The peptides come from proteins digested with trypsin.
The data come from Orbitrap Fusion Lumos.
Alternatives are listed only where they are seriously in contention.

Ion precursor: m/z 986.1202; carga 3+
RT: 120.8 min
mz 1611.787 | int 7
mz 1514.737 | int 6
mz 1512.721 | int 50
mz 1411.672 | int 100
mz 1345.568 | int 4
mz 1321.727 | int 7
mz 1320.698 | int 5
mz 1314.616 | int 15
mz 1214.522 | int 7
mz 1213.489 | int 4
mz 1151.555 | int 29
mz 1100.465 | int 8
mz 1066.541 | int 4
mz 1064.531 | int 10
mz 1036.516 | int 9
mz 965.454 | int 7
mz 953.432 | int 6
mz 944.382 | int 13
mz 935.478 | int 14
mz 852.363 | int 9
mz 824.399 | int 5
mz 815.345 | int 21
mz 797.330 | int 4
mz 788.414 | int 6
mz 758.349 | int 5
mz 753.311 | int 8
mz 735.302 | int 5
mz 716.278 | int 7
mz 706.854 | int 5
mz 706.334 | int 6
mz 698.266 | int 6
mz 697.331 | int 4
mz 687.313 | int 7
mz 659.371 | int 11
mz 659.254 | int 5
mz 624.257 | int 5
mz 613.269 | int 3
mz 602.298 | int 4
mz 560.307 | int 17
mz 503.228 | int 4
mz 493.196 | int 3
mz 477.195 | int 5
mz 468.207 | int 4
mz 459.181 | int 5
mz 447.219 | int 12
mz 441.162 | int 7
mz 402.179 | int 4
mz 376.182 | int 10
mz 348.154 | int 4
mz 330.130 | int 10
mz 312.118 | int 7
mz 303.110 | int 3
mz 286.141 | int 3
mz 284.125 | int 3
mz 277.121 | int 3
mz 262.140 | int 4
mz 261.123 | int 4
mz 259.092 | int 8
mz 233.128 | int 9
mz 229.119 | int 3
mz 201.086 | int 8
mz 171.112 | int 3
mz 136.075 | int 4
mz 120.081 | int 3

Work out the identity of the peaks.
- y2+, 262.14
- y3+, 376.18
- y4+, 447.22
- y5+, 560.31
- y6+, 659.37
- y7+, 788.41
- y8+, 935.48
- y9+, 1064.53
- y10+, 1151.56
- y11+, 1314.62
- y12+, 1411.67
- y12++, 706.33
- y13+, 1512.72
- y14+, 1611.79
- b2+, 259.09
- b3+, 330.13
- b4+, 459.18
- b6+, 659.25
- b7+, 716.28
- b8+, 815.35
- b9+, 944.38
- b11+, 1100.47
- b12+, 1214.52
- b13+, 1345.57
- y12-H2O++, 697.33
- b3-H2O+, 312.12
- b4-H2O+, 441.16
- b7-H2O+, 698.27
- b8-H2O+, 797.33
- internal EA, 201.09
- internal VE, 229.12
- internal PY-CO, 233.13
- internal PY, 261.12
- internal GVE, 286.14
- internal GNM, 303.11
- internal PYS, 348.15
- internal VGNM, 402.18
- internal PYSE, 477.20
- internal SEFE, 493.20
- internal PYSEFE, 753.31
- imm. F, 120.08
- imm. Y, 136.08

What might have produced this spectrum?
{"EEAEEAGVEVGNMVTPYSEFEVLANDK": "99%"}

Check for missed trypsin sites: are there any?
No missed cleavages.

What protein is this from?
Endoglucanase M (ysdC_2, A0A8G2I044), residues 146 to 172 (not unique: other genes encoding it, 3).

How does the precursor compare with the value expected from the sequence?
Calculated m/z 986.1183 implies an error of +1.9 ppm.

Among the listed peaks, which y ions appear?
y2, y3, y4, y5, y6, y7, y8, y9, y10, y11, y12, y13 and y14.